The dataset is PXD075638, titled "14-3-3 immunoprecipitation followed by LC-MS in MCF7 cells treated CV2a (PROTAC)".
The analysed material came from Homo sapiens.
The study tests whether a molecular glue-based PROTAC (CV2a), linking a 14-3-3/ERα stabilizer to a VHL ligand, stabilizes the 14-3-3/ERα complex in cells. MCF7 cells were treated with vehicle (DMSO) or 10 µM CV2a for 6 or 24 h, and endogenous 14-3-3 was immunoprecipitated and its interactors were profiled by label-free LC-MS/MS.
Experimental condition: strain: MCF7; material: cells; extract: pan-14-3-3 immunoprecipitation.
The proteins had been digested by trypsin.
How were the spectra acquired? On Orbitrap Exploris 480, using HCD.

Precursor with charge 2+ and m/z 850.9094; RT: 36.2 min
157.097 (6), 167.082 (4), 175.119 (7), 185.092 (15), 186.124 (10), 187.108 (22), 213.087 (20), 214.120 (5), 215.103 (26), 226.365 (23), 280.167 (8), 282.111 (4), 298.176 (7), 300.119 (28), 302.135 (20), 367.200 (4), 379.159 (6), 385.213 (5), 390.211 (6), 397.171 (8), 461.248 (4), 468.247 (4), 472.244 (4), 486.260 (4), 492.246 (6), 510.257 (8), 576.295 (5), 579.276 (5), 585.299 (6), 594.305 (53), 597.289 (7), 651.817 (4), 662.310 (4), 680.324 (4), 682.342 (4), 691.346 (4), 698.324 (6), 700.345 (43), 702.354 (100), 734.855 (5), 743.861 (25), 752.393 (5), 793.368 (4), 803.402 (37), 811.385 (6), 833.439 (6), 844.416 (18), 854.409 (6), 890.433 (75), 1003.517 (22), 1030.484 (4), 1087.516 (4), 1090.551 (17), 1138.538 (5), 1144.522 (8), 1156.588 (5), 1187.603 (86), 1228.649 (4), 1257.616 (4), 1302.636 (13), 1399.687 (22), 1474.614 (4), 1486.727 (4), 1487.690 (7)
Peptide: DVSPDPSLSTPGSAGSAR
Chance of being right: 99%
Could also be: -
Modified residues: none | Formula: C69H113N21O29 | Intensity explained: 81% | Cleavages seen: 12 of 17 | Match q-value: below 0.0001 | Protein: Trans-acting T-cell-specific transcription factor GATA-3 (GATA3, P23771) | Protein positions: 160-177 | Observed mass: 1699.804 Da | Residues the ladder does not order: D1-V2, P11-S13, G15-A17
Annotation: 702.354 = y8, 1187.603 = y13, 890.433 = y10, 594.305 = y13(2+), 700.345 = y15(2+), 803.402 = y9, 300.119 = int(SPD), 215.103 = b2, 743.861 = y16(2+), 187.108 = a2, 1003.517 = y11, 1399.687 = y15, 302.135 = b3, 213.087 = int(PD), 1090.551 = y12, 185.092 = int(SP), 1302.636 = y14, 397.171 = int(SPDP), 510.257 = int(PDPSL), 280.167 = int(PSL-H2O), 298.176 = int(PSL), 597.289 = int(PDPSLS), 175.119 = y1, 390.211 = y4, 585.299 = y13-H2O(2+), 157.097 = int(SP-CO), 811.385 = b8, 734.855 = y16-H2O(2+), 1486.727 = y16, 793.368 = b8-H2O, 486.260 = int(PSLST), 651.817 = y14(2+), 461.248 = y5, 691.346 = y15-H2O(2+), 282.111 = int(SPD-H2O), 167.082 = int(SP-H2O)